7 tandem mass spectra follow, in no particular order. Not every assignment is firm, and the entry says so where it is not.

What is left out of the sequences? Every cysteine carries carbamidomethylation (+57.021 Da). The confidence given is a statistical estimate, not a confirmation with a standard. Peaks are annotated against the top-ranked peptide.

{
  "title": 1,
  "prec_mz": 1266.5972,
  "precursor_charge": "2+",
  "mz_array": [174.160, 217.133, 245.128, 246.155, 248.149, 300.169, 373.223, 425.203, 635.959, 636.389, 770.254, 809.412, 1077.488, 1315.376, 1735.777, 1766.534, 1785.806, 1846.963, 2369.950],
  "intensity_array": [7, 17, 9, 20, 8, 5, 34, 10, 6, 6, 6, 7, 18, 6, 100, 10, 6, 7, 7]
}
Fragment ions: 217.133 is PF-CO internal | 245.128 is PF internal | 246.155 is y2 | 373.223 is PFK internal | 425.203 is b4 | 809.412 is y7 | 1077.488 is b19-H2O++ | 1735.777 is y15
Leading candidate: (-17.03)-QLEAPFKPNIENDEDTSLFDAR - uncertain

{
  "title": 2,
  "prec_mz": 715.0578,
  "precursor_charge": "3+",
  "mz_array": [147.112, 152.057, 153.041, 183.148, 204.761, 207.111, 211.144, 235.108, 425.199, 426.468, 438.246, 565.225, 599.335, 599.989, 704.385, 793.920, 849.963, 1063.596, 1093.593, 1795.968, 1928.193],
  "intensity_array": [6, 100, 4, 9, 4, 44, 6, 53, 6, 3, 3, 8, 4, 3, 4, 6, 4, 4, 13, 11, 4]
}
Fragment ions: 147.112 is y1 | 183.148 is LP-CO internal | 207.111 is a2 | 211.144 is LP internal | 235.108 is b2 | 425.199 is y3 | 849.963 is y14++ | 1093.593 is y9 | 1795.968 is y15
Leading candidate: AYLPIIQNHPVYPVIYDK - probable
Mods: none | Intensity explained: 51% | Bond coverage: 6 of 17 | Protein: Phenylalanine--tRNA ligase beta subunit (fars-3, Q19713)

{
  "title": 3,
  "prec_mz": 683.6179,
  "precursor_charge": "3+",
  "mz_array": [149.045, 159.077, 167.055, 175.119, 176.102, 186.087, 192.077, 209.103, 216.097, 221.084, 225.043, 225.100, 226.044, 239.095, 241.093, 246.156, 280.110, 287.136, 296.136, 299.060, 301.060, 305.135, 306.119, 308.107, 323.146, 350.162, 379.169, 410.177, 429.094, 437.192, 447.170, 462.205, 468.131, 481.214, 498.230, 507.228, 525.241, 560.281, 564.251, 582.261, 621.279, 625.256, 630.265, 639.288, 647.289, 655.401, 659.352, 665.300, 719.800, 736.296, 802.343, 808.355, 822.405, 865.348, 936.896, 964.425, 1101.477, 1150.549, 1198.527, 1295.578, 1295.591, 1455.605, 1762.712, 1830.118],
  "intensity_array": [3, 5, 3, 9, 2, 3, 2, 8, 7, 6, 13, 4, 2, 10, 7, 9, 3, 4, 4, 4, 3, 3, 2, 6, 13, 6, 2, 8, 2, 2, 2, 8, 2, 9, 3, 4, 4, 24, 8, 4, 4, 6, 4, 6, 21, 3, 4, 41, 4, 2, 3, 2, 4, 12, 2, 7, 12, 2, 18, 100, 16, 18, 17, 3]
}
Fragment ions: 159.077 is b2 | 175.119 is y1 | 186.087 is GQ internal | 280.110 is CF-CO internal | 287.136 is b3 | 308.107 is CF internal | 447.170 is b4 | 560.281 is PPHVE internal | 639.288 is y11-H2O++ | 719.800 is y12-NH3++ | 865.348 is y7 | 964.425 is y8 | 1101.477 is y9 | 1198.527 is y10 | 1295.578 is y11 | 1455.605 is y12 | 1762.712 is y14
Leading candidate: TGQCFCPPHVEGQTCDR - secure
Mods: only the fixed ones | Intensity explained: 47% | Bond coverage: 10 of 16 | Protein: Laminin-like protein epi-1 (epi-1, Q21313)

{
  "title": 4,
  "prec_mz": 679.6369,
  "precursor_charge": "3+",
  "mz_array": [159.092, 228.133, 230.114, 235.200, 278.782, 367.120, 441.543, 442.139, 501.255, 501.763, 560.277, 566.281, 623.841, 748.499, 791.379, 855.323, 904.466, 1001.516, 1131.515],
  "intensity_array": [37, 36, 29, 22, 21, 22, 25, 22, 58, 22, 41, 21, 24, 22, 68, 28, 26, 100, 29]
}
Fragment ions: 501.255 is y9++ | 791.379 is y7 | 855.323 is b8-H2O | 904.466 is y8 | 1001.516 is y9
Leading candidate: EDSASYYGYPIEADSLEK - uncertain

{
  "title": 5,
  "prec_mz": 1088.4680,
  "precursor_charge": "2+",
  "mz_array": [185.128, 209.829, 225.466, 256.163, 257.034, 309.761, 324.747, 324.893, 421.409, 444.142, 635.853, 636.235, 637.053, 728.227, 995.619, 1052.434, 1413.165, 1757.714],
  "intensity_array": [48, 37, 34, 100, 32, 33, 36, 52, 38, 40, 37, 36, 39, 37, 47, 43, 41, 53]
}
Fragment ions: 185.128 is b2 | 256.163 is b3 | 1052.434 is y10 | 1757.714 is y16
Leading candidate: LAAYGQEFEDDDEEGSSVSK - uncertain

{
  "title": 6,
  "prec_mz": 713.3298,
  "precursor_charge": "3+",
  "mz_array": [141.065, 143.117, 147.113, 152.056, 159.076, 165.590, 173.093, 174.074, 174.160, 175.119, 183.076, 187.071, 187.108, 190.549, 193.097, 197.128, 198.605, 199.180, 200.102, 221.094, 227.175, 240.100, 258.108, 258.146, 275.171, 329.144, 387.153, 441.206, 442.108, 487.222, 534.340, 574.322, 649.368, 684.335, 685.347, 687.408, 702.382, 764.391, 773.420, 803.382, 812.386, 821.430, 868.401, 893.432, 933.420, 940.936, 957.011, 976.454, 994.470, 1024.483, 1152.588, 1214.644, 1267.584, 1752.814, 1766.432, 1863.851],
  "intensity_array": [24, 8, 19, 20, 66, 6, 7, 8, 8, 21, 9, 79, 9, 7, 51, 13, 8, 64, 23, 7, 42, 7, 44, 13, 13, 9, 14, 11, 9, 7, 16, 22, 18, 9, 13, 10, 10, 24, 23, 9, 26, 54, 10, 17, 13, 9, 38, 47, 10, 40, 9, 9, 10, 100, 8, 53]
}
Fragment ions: 159.076 is a2 | 175.119 is y1 | 187.071 is b2 | 200.102 is AQ internal | 240.100 is b3-H2O | 258.108 is b3 | 329.144 is EAQ internal | 387.153 is QEE internal | 534.340 is y4 | 649.368 is y5 | 764.391 is y6 | 803.382 is y13-H2O++ | 812.386 is y13++ | 868.401 is y14-NH3++ | 893.432 is y7 | 940.936 is y15++ | 976.454 is y16++ | 1024.483 is y8 | 1267.584 is y10 | 1752.814 is y14 | 1863.851 is y15-NH3
Leading candidate: GEAQEEQVDKMEDDVFLR - secure
Mods: none | Intensity explained: 52% | Bond coverage: 11 of 17 | Protein: DNA-directed RNA polymerase II subunit RPB1 (ama-1, P16356)

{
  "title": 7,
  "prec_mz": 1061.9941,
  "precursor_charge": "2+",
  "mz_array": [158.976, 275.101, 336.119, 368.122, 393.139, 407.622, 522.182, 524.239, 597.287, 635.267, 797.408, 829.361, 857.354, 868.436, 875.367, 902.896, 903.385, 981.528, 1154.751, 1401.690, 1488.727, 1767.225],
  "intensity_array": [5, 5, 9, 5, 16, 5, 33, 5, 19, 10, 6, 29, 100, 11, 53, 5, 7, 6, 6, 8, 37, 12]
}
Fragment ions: 275.101 is b2-H2O | 336.119 is YGD internal | 393.139 is YGDG internal | 522.182 is b5 | 597.287 is y5 | 635.267 is b6 | 797.408 is y7 | 868.436 is y8 | 981.528 is y9 | 1401.690 is y13 | 1488.727 is y14
Leading candidate: (+42.01)-SYGDGLSGAEYLASIYGTEK - probable
Mods: acetylation on the N-terminus | Intensity explained: 41% | Bond coverage: 7 of 19 | Protein: Splicing factor U2AF 35 kDa subunit (uaf-2, Q9U2U0)

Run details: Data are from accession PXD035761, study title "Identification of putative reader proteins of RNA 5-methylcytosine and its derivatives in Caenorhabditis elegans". The specimen is from Caenorhabditis elegans. Enzymatic digestion was performed using trypsin. These spectra were measured on Q Exactive. Where isotope peaks gave a fragment's charge, it was converted to its singly charged m/z.